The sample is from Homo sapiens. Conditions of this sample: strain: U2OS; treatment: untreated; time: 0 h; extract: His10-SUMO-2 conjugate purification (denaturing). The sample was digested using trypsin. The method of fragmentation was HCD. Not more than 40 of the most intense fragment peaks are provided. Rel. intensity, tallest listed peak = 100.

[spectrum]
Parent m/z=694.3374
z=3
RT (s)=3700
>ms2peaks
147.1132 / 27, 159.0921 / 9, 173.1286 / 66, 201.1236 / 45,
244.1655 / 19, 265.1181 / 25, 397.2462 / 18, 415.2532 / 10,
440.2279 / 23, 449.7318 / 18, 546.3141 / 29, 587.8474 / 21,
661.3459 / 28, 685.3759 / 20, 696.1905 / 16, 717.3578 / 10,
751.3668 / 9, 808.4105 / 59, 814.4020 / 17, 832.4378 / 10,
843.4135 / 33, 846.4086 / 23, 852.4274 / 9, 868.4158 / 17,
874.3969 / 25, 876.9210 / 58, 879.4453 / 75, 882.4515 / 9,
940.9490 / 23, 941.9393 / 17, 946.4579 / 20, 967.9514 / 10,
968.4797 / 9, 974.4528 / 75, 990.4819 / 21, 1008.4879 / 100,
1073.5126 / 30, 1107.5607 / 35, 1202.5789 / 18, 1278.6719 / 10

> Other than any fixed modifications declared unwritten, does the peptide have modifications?
Yes. Reportable: carbamidomethylation on C6.

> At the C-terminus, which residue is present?
Lysine (K)

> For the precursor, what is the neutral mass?
The value is 2079.990 Da, the product of (m/z − 1.00728) and 3.

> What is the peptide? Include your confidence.
SLQPRC(+57.02)TMVEAFDRWGK
Confidence: strong, 90%

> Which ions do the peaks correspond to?
1008.4879 y8 | 974.4528 b8 | 879.4453 y7 | 173.1286 a2 | 808.4105 y6 | 876.9210 y14(2+) | 201.1236 b2 | 1107.5607 y9 | 843.4135 b7 | 1073.5126 b9 | 546.3141 y4 | 661.3459 y5 | 147.1132 y1 | 940.9490 y15(2+) | 440.2279 y7(2+) | 846.4086 b14(2+) | 990.4819 y8-18 | 946.4579 a8 | 1202.5789 b10 | 868.4158 y14-17(2+) | 967.9514 b16(2+) | 159.0921 imm W

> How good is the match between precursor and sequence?
Calc. m/z 694.3400, error -3.8 ppm.

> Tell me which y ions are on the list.
y1, y4, y5, y6, y7, y8, y9, y14 and y15.